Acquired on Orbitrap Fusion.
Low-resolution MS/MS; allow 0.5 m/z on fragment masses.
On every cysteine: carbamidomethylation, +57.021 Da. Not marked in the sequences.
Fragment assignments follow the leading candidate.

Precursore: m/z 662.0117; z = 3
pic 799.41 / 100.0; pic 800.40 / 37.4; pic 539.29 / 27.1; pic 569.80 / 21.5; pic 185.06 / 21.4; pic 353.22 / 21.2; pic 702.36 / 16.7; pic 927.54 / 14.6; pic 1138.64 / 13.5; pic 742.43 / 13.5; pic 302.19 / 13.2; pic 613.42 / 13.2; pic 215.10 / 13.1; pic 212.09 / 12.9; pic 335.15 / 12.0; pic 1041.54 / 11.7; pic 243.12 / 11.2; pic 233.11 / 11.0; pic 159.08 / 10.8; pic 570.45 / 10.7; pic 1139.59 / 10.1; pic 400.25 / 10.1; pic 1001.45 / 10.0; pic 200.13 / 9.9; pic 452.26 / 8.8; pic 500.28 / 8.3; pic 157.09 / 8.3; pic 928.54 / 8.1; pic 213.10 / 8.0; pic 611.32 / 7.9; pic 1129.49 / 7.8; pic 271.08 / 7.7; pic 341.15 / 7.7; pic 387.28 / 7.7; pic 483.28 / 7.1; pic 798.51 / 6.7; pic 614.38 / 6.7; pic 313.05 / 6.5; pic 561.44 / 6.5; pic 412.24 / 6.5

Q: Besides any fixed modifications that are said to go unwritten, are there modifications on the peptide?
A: Yes, the peptide carries a heavy SILAC label on R18.

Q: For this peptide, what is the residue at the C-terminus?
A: The residue is arginine (R).

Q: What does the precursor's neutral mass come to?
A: Neutral mass = 3 × (m/z − 1.00728) = 1983.013 Da.

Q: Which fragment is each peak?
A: 185.06 (y1 +R(+10.01)), 353.22 (y3 +PA), 452.26 (y4 +V), 539.29 (y5 +S), 702.36 (y6 +Y), 799.41 (y7 +P), 400.25 (y7 2+), 1001.45 (y9 +SD), 1129.49 (y10 +Q), 341.15 (b3 +LVQ), 412.24 (b4 +A), 483.28 (b5 +A), 611.32 (b6 +Q), 742.43 (b7 +M), 335.15 (y3-H2O), 313.05 (a3), 800.40 (y7 13C)

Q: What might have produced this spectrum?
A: {"LVQAAQMLQSDPYSVPAR(+10.01)": 0.99}

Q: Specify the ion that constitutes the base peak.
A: The annotation at m/z 799.41 is y7, which stands for the last 7 residues (PYSVPAR), charge 1+.

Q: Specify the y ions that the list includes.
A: y1, y3, y4, y5, y6, y7, y9 and y10.

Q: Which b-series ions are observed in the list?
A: b3, b4, b5, b6 and b7.